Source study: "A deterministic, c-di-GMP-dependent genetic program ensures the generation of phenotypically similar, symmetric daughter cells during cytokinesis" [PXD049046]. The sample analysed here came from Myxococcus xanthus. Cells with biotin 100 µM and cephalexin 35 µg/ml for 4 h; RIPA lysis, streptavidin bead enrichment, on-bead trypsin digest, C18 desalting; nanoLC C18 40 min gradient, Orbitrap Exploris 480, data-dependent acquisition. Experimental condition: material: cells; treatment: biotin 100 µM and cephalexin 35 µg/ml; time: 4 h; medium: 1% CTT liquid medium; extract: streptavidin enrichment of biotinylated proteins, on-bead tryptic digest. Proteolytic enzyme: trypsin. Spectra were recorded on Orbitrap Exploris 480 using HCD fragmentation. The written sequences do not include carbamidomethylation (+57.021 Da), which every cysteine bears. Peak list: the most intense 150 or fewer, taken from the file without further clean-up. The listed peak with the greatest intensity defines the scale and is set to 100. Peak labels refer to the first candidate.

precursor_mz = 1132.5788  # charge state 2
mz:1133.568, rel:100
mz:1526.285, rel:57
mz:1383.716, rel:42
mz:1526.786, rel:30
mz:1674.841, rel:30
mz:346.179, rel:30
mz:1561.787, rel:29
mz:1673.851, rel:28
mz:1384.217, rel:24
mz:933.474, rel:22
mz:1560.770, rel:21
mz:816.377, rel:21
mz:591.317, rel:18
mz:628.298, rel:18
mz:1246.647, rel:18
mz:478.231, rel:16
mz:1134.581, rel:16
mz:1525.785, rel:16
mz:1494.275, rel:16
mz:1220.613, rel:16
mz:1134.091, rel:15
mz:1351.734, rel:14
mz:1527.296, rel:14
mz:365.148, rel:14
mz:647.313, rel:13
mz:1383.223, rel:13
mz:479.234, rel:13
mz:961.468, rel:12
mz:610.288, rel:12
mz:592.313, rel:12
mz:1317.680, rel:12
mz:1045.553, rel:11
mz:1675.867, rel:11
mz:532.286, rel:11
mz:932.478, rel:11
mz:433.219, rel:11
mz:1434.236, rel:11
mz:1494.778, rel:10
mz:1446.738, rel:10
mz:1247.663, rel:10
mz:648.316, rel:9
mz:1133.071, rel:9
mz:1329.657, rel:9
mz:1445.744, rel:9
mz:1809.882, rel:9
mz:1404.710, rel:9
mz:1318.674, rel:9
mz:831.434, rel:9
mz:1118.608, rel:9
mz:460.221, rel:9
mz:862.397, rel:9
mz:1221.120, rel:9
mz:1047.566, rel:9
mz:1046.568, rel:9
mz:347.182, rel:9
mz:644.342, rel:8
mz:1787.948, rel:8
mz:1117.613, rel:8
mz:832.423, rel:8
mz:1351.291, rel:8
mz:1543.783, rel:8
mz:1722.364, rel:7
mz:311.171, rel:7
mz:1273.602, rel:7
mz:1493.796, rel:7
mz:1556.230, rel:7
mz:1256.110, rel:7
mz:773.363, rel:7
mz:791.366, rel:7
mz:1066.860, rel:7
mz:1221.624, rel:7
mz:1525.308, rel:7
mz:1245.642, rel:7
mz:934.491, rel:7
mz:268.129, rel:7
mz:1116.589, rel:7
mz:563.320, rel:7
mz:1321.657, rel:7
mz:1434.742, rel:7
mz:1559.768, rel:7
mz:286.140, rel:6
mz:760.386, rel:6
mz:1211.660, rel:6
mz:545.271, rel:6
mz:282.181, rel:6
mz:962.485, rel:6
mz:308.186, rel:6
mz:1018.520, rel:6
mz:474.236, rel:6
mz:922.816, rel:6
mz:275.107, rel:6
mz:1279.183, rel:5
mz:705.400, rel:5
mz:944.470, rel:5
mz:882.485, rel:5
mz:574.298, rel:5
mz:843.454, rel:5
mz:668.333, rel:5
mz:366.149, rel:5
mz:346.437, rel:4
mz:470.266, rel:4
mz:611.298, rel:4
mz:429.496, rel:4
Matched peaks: 365.15 [b_4], 366.15 [b_4 M+1], 433.22 [y_4], 460.22 [b_5-18], 478.23 [b_5], 532.29 [y_5], 563.32 [a_6], 591.32 [b_6], 647.31 [y_6], 648.32 [y_6 M+1], 760.39 [y_7], 831.43 [y_8], 932.48 [y_9], 1045.55 [y_10], 1116.59 [y_11], 1245.64 [y_12], 1445.74 [y_14], 1446.74 [y_14 M+1], 1560.77 [y_15], 1673.85 [y_16], 1674.84 [y_16 M+1]
First choice: SGGYLIIDQ[+0.9840]AEALTAIDVNSGR [very low, 35%] / another sequence or form [moderate, 65%]